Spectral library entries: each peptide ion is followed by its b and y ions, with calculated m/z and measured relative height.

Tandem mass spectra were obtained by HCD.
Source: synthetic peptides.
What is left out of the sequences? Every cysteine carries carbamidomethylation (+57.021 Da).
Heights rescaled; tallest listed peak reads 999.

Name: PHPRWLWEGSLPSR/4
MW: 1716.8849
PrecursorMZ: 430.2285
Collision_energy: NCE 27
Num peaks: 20
175.119 110 y1
180.106 230 y3 2+
235.119 360 b2
236.648 10 y4 2+
262.151 120 y2
263.150 10 b6 3+
359.204 999 y3
394.222 30 b6 2+
416.209 10 b10 3+
472.288 40 y4
487.261 60 b7 2+
488.273 40 b4
551.783 60 b8 2+
559.320 20 y5
580.293 160 b9 2+
616.341 20 y6
623.809 250 b10 2+
787.436 30 b6
973.516 20 b7
1159.580 10 b9

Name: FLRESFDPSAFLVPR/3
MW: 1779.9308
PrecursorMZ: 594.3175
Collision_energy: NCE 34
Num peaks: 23
175.119 100 y1
261.160 80 b2
272.172 280 y2
316.200 30 y5 2+
371.240 360 y3
417.261 40 b3
443.761 100 y8 2+
448.219 140 b7 2+
484.324 619 y4
496.745 30 b8 2+
540.261 30 b9 2+
546.303 20 b4
575.780 20 b10 2+
631.393 679 y5
633.336 60 b5
702.430 400 y6
780.404 130 b6
789.462 290 y7
886.515 170 y8
895.431 999 b7
1079.516 40 b9
1150.553 100 b10
1297.621 30 b11

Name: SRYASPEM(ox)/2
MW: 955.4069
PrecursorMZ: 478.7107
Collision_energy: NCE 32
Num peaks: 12
166.053 729 y1
244.140 110 b2
283.140 20 b5 2+
295.096 50 y2
331.666 50 b6 2+
392.149 290 y3
407.204 40 b3
478.241 210 b4
479.181 50 y4
565.273 999 b5
662.326 40 b6
791.368 739 b7

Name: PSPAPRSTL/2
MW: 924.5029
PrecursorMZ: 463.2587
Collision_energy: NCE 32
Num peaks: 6
185.092 130 b2
282.145 20 b3
371.216 70 y7 2+
573.336 140 y5
644.373 100 y6
741.425 999 y7

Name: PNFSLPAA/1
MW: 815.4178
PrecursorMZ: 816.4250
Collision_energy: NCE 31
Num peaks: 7
212.103 999 b2
258.145 440 y3
359.171 609 b3
371.229 110 y4
446.203 539 b4
559.287 150 b5
656.340 130 b6

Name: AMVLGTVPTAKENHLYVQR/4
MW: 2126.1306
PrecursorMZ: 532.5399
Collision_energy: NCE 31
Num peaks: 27
175.119 60 y1
203.085 320 b2
302.153 150 b3
303.178 10 y2
402.246 50 y3
408.230 10 y6 2+
415.237 20 b4
465.251 30 y7 2+
485.928 310 y12 3+
518.951 60 y13 3+
552.634 20 y14 3+
565.309 110 y4
571.641 90 y15 3+
593.820 30 y9 2+
609.336 80 y16 3+
629.339 70 y10 2+
678.393 60 y5
679.862 110 y11 2+
728.389 999 y12 2+
769.428 10 b8
777.923 80 y13 2+
815.452 30 y6
828.447 30 y14 2+
856.958 220 y15 2+
913.500 30 y16 2+
929.495 30 y7
1058.538 30 y8

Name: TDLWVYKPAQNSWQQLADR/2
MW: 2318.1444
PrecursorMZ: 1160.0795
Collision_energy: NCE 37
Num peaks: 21
175.119 260 y1
217.082 220 b2
290.146 30 y2
330.166 609 b3
361.183 50 y3
474.267 60 y4
516.245 410 b4
602.326 60 y5
615.314 150 b5
707.347 40 y12 2+
730.384 40 y6
771.395 30 y13 2+
916.464 40 y7
1003.496 90 y8
1117.538 80 y9
1245.597 70 y10
1316.663 60 b11
1413.687 999 y12
1541.782 120 y13
1704.845 140 y14
1803.914 30 y15

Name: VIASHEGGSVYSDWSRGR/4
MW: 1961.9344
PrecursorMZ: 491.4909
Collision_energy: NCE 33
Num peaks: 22
130.085 30 y3 3+
175.119 50 y1
213.160 130 b2
232.140 30 y2
331.180 390 y5 2+
388.694 30 y6 2+
432.210 70 y7 2+
513.741 140 y8 2+
531.578 789 y14 3+
560.589 320 y15 3+
563.275 60 y9 2+
584.268 549 y16 3+
606.791 50 y10 2+
621.963 200 y17 3+
635.302 110 y11 2+
661.353 70 y5
663.813 999 y12 2+
728.334 859 y13 2+
796.864 100 y14 2+
838.405 20 b9
840.380 90 y15 2+
875.898 20 y16 2+

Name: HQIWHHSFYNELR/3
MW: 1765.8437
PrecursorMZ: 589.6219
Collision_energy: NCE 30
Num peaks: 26
175.119 180 y1
266.125 360 b2
288.203 370 y2
351.677 50 b5 2+
379.209 150 b3
420.207 210 b6 2+
421.214 10 y6 2+
463.723 190 b7 2+
464.730 20 y7 2+
531.289 100 y4
533.259 569 y8 2+
565.288 140 b4
601.789 210 y9 2+
618.789 20 b9 2+
675.810 100 b10 2+
694.352 260 y5
694.828 150 y10 2+
702.347 529 b5
740.331 130 b11 2+
751.370 260 y11 2+
815.400 220 y12 2+
841.420 460 y6
928.452 999 y7
1065.511 330 y8
1202.570 40 y9
1388.649 10 y10

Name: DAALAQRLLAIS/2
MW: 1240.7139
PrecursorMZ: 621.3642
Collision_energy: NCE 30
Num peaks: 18
187.071 280 b2
219.134 150 y2
258.108 360 b3
290.171 40 y3
363.698 170 b7 2+
371.193 150 b4
420.240 130 b8 2+
476.782 140 b9 2+
512.301 60 b10 2+
672.440 60 y6
726.389 200 b7
800.499 150 y7
839.473 190 b8
871.536 360 y8
952.557 270 b9
984.620 140 y9
1023.595 999 b10
1055.657 60 y10

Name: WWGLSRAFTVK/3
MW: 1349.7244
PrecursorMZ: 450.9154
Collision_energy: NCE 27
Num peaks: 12
147.113 210 y1
246.181 60 y2
347.229 40 y3
373.166 40 b2
404.737 30 y7 2+
461.279 40 y8 2+
489.790 999 y9 2+
565.334 20 y5
582.830 749 y10 2+
602.817 649 b10 2+
808.468 20 y7
978.573 20 y9

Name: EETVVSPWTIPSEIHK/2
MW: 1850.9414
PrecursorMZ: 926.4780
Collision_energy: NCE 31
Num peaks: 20
147.113 20 y1
259.092 140 b2
284.172 170 y2
360.140 280 b3
397.256 60 y3
459.209 170 b4
526.298 20 y4
558.277 40 b5
604.327 60 y10 2+
613.330 30 y5
645.309 30 b6
647.843 30 y11 2+
710.383 999 y6
823.467 140 y7
924.515 220 y8
1110.594 110 y9
1207.647 769 y10
1294.679 599 y11
1393.747 270 y12
1492.816 30 y13

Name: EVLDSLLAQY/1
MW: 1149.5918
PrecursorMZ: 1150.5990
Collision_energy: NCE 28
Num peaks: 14
229.118 130 b2
310.140 150 y2
342.202 120 b3
381.177 70 y3
457.229 190 b4
494.261 100 y4
544.261 410 b5
607.345 70 y5
657.345 999 b6
694.377 40 y6
770.429 579 b7
841.467 430 b8
922.488 20 y8
969.525 110 b9

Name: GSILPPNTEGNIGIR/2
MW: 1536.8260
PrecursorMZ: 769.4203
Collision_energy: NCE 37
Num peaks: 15
145.061 10 b2
175.119 90 y1
258.145 200 b3
345.224 50 y3
371.229 10 b4
458.309 30 y4
535.783 160 y10 2+
572.352 20 y5
584.309 619 y11 2+
629.373 170 y6
758.416 80 y7
859.463 150 y8
973.506 170 y9
1070.559 410 y10
1167.612 999 y11